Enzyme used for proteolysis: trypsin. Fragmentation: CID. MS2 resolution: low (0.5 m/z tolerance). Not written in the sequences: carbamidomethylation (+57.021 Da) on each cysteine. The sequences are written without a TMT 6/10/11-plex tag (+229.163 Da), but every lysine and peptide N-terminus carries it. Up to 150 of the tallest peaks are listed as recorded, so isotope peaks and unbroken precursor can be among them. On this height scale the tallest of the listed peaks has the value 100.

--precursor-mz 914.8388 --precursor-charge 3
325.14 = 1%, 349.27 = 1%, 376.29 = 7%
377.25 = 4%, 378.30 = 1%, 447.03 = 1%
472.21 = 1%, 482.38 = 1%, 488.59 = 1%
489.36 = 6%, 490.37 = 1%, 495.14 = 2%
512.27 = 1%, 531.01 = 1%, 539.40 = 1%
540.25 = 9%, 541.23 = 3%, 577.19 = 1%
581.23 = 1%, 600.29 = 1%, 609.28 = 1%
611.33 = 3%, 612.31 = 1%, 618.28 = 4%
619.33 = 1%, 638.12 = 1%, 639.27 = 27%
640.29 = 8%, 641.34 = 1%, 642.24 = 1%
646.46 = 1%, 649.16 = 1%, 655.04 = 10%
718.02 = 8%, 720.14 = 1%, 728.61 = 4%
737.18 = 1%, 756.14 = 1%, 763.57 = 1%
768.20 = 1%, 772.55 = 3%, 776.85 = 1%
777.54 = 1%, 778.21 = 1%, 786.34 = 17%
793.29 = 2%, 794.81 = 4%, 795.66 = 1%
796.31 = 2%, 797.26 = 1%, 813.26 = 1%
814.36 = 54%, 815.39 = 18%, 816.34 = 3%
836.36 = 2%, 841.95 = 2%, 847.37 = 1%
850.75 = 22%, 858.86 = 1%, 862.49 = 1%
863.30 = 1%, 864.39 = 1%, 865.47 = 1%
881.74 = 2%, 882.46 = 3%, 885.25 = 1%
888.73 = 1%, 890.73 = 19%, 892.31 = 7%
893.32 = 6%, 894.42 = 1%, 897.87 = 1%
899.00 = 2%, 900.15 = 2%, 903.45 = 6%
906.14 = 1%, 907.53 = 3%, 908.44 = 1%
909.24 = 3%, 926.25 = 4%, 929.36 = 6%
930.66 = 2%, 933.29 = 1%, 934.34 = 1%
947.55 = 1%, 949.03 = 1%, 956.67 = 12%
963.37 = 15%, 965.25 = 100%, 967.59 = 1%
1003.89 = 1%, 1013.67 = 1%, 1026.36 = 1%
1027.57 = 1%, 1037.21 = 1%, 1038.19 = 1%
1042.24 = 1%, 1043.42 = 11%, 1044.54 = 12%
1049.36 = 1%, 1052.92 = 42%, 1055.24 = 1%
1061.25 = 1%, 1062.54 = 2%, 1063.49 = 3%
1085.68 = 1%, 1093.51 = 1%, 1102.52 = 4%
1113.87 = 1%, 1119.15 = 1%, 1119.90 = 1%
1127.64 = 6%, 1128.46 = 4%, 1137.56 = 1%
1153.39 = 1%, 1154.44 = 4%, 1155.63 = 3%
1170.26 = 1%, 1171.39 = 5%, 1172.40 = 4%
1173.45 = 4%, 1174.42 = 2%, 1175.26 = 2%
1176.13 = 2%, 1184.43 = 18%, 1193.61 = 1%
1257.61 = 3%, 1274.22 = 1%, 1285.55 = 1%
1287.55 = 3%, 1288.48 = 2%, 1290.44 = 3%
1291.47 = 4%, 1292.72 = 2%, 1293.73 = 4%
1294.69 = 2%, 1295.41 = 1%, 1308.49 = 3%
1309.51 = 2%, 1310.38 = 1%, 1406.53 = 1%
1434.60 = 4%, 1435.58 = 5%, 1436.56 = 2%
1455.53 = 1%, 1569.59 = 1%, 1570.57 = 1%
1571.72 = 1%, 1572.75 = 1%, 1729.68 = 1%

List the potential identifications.
FYVPGVAPINFHQNDPVEIK
Assignment confidence: 99%
Close rivals: n/a

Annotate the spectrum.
{"376.29": "y1+", "489.36": "y2+", "618.28": "y3+", "814.36": "y5+", "929.36": "y6+", "1043.42": "y7+", "1171.39": "y8+", "1308.49": "y9+", "655.04": "y9++", "890.73": "y13++", "1052.92": "y17++", "540.25": "b2+", "639.27": "b3+", "892.31": "b6+", "963.37": "b7+", "1287.55": "b10+", "1434.60": "b11+", "718.02": "b11++", "786.34": "b12++", "850.75": "b13++", "907.53": "b14++", "965.25": "b15++", "1127.64": "b18++", "1184.43": "b19++", "796.31": "y5-H2O+", "1154.44": "y8-NH3+", "1291.47": "y9-NH3+", "956.67": "b15-NH3++", "611.33": "a3+", "490.37": "y2+ isotope", "541.23": "b2+ isotope", "619.33": "y3+ isotope", "640.29": "b3+ isotope", "797.26": "y5-H2O+ isotope", "815.39": "y5+ isotope", "1155.63": "y8-NH3+ isotope", "1172.40": "y8+ isotope", "1288.48": "b10+ isotope", "1309.51": "y9+ isotope", "1435.58": "b11+ isotope"}

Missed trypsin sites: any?
No site was missed.

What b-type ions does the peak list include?
b2, b3, b6, b7, b10, b11, b12, b13, b14, b15, b18 and b19.

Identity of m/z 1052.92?
The signal at m/z 1052.92 corresponds to y17++, namely the last 17 residues (PGVAPINFHQNDPVEIK), charge 2+.

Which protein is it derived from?
Transmembrane 9 superfamily member 4 (Tm9sf4, Q8BH24), residues 24 to 43.